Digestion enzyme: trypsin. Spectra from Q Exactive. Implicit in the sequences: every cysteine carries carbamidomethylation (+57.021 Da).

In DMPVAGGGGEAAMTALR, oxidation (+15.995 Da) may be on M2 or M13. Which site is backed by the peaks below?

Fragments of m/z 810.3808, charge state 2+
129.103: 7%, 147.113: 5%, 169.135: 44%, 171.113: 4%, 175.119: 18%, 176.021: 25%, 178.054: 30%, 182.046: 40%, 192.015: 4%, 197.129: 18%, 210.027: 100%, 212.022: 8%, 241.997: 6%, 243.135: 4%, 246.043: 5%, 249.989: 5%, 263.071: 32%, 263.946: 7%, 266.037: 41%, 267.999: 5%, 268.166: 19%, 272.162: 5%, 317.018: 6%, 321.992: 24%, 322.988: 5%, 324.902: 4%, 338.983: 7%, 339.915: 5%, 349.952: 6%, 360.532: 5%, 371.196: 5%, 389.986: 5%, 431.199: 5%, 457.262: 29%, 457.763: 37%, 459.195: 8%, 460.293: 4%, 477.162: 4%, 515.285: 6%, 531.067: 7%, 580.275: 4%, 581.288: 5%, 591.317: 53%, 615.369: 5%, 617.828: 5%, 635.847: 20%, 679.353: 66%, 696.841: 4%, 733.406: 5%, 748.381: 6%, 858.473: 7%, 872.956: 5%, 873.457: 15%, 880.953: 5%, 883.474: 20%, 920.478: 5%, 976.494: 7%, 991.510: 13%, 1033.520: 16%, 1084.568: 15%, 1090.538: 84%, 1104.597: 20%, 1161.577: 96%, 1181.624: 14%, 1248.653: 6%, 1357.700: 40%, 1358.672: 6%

Looking at y15++ at 679.353, y12+ at 1090.538 and y13+ at 1161.577, the match is with M2, not with M13. The site is M2, and the peptide is written DM[Oxidation]PVAGGGGEAAMTALR.

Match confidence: 99%
Annotation: y1+ at 175.119, b2+ at 263.071, internal PVA at 268.166, a4+ at 431.199, b4+ at 459.195, y4+ at 460.293, b7-CH4SO+ at 580.275, y13++ at 581.288, y15++ at 679.353, y7+ at 733.406, y10+ at 976.494, y11+ at 1033.520, y12+ at 1090.538, y13+ at 1161.577, y15+ at 1357.700